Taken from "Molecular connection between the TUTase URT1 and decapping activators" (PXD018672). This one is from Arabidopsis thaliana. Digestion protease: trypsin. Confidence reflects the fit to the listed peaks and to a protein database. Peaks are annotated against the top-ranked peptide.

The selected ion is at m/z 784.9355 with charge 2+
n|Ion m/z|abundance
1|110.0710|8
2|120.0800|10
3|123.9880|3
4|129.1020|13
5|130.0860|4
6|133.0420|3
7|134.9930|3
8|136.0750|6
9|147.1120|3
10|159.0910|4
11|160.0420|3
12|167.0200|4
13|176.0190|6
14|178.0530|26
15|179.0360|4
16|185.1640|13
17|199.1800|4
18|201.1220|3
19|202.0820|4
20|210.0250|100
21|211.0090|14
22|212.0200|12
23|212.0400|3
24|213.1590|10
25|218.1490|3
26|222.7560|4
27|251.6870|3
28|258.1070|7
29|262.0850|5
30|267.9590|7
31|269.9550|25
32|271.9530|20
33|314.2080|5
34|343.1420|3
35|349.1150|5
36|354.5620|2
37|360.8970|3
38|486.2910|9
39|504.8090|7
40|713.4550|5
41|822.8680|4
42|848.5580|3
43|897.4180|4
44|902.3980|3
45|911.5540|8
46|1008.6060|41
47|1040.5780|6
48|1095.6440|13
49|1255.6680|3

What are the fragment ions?
1008.6060 -> y10, 185.1640 -> a2, 129.1020 -> y1-H2O, 1095.6440 -> y11, 213.1590 -> b2, 486.2910 -> y5-NH3, 911.5540 -> y9, 504.8090 -> y10^2, 349.1150 -> int TC(+57.02)S, 713.4550 -> y7, 314.2080 -> b3, 130.0860 -> y1-NH3, 1255.6680 -> y12, 133.0420 -> C(cam) immonium, 218.1490 -> y2, 147.1120 -> y1, 201.1220 -> y2-NH3

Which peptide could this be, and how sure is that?
1. LVTC(+57.02)SPPTPIVSVAK	0.90

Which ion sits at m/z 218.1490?
m/z 218.1490: y2, the last 2 residues (AK), charge 1+.